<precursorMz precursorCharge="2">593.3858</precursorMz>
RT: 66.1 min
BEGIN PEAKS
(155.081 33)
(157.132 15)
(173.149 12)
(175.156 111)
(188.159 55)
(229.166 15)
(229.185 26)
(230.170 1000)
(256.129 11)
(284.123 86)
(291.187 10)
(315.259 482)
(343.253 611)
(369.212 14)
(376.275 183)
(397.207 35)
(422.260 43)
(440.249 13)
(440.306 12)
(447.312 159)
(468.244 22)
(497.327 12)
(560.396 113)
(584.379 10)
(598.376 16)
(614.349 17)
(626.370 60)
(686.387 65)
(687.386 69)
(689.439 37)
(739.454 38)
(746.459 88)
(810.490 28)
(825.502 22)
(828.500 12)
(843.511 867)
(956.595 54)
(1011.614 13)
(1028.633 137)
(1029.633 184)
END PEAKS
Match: [TMT6plex]-LPGELAK[TMT6plex]
Est. probability: 0.99
Chemical formula: C49[13C]8H98N10[15N]2O14; Theoretical neutral mass: 1184.7535 Da; Share of listed intensity explained: 83%; Bond coverage: 6 of 6; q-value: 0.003; Organism: Plasmodium falciparum; Order taken from the database: none
Peak identities: 230.170 (whole tag) | 843.511 (y6) | 343.253 (b1) | 315.259 (a1) | 376.275 (y1) | 447.312 (y2) | 560.396 (y3) | 746.459 (y5) | 284.123 (internal PGE) | 626.370 (b4) | 422.260 (y6²⁺) | 739.454 (b5) | 689.439 (y4) | 397.207 (internal PGEL) | 155.081 (internal PG) | 810.490 (b6) | 468.244 (internal PGELA) | 825.502 (y6-H2O) | 598.376 (a4) | 497.327 (b3) | 440.306 (b2) | 584.379 (p-H2O²⁺)

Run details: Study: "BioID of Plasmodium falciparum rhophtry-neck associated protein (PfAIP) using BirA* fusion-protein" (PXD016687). The sample analysed here came from Plasmodium falciparum. Sample conditions: material: schizont-infected erythrocytes; genotype: PfAIP-2xFKBP-GFP with mCherry-FRB-BirA* ligase; extract: streptavidin enrichment of biotinylated proteins; method: TMT labelling, nanoLC-MS/MS Q Exactive Plus, positive DDA; mixed samples: rapalog-treated and untreated. Peptides were generated by digestion with trypsin.